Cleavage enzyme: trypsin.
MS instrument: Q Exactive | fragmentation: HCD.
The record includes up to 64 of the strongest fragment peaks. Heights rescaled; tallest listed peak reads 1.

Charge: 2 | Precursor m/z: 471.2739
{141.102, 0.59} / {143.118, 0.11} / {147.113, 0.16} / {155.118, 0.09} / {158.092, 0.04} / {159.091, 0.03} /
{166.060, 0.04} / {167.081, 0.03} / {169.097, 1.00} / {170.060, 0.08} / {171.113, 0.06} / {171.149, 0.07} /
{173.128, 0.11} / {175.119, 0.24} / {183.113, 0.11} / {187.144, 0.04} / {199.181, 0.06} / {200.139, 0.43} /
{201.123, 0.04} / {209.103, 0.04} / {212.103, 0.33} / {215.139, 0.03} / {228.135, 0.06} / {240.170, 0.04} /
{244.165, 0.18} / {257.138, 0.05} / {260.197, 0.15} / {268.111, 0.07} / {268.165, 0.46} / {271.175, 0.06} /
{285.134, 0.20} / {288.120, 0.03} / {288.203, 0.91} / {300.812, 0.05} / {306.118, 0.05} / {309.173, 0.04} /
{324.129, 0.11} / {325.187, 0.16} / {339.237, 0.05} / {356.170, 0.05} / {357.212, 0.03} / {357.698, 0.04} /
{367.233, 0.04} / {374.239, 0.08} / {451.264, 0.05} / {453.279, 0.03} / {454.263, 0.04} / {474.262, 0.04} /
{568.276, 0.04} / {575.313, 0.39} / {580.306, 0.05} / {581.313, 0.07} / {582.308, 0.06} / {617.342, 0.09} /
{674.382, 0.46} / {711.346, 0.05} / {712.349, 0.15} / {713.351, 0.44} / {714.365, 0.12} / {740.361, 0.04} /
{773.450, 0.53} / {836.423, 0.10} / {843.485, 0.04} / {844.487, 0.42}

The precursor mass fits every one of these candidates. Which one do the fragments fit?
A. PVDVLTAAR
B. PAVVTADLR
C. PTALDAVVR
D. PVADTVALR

B
A count of matched b and y ions gives 2 for A, 10 for B, 2 for C and 5 for D.

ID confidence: 99%
Peak annotations:
- y1, 175.12
- y2, 288.20
- y4, 474.26
- y5, 575.31
- y6, 674.38
- y7, 773.45
- y8, 844.49
- b2, 169.10
- b3, 268.17
- b4, 367.23
- y1-NH3, 158.09
- y2-NH3, 271.18
- a2, 141.10
- a3, 240.17
- a4, 339.24
- AV-CO internal, 143.12
- AV internal, 171.11
- VT-CO internal, 173.13
- VT-H2O internal, 183.11
- VT internal, 201.12
- TAD internal, 288.12